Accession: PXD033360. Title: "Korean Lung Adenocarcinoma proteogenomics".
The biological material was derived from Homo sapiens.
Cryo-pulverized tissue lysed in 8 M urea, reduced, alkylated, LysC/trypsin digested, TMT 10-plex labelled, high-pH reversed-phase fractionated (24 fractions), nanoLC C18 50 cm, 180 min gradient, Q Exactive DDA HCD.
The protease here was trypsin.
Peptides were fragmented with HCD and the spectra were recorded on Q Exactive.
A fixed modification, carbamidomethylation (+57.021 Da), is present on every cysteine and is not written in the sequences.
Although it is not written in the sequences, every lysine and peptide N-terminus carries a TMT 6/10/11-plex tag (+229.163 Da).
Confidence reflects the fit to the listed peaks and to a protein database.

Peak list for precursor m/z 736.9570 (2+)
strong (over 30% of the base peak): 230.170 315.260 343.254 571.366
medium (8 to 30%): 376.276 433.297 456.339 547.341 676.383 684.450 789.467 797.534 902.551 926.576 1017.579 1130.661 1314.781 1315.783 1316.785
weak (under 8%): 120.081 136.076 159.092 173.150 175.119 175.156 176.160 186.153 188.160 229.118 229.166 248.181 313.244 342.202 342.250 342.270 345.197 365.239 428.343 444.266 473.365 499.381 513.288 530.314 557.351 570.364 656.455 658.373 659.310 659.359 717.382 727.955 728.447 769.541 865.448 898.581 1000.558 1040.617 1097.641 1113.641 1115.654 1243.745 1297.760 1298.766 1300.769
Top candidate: IIDLLENGK (very strong)
Modifications: only the fixed ones
Elemental formula: C61[13C]8H119N13[15N]2O19
Mass error: -1.4 ppm
Matched intensity: 79%
Species: Homo sapiens
Precursor neutral mass: 1471.899 Da
Annotation: 229.12 (internal-ID), 230.17 (whole tag), 315.26 (a1), 342.20 (internal-IDL), 343.25 (b1), 376.28 (y1), 428.34 (a2), 433.30 (y2), 456.34 (b2), 530.31 (y3-NH3), 547.34 (y3), 571.37 (b3), 656.46 (a4), 658.37 (y4-H2O), 659.36 (y4-NH3), 676.38 (y4), 684.45 (b4), 727.96 (parent-H2O++), 728.45 (parent-NH3++), 769.54 (a5), 789.47 (y5), 797.53 (b5), 898.58 (a6), 902.55 (y6), 926.58 (b6), 1000.56 (y7-NH3), 1017.58 (y7), 1040.62 (b7), 1097.64 (b8), 1113.64 (y8-NH3), 1130.66 (y8)